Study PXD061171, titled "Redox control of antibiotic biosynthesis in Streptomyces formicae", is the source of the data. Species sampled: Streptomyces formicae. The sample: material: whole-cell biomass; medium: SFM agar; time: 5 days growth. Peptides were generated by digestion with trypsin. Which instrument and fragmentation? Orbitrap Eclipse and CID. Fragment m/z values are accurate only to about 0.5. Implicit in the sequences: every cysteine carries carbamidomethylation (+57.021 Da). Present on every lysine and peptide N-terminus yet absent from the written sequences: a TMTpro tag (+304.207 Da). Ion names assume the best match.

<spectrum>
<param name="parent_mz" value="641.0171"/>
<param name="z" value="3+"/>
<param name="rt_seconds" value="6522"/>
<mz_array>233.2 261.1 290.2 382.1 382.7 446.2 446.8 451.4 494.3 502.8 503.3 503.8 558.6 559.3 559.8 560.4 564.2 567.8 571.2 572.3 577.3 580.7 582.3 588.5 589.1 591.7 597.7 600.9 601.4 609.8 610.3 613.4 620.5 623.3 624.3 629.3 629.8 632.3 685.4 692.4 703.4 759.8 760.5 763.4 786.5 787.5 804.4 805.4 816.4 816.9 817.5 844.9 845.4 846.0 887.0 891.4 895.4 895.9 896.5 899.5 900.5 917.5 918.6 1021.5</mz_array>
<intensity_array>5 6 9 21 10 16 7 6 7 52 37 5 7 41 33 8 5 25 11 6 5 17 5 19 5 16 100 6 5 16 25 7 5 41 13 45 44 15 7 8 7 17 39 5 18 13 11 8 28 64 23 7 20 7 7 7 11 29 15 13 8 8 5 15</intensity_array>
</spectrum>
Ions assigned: y2 (233.2), y3 (290.2), y6 (703.4), y7 (804.4), y8 (917.5), b3 (564.2), b5 (692.4), b6 (763.4), b7 (891.4), b8²⁺ (502.8), b9²⁺ (559.3), b10²⁺ (609.8), b12²⁺ (759.8), b13²⁺ (816.9), b14²⁺ (845.4), b15²⁺ (895.9), y5-H2O (571.2), y6-H2O (685.4), y7-H2O (786.5), b10-H2O²⁺ (600.9), y8 M+1 (918.6)
Possible sequences:
#1 SGDAGAQLLTNWIGTL (prob. 90%)
Molecular formula: C79[13C]7H138N20[15N]2O27; Share of listed intensity explained: 32%; Bond coverage: 11 of 15; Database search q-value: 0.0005; Organism: Streptomyces formicae; Neutral mass: 1920.029 Da; Order not fixed by the main ion series: S1-D3, A4-G5, N11-W12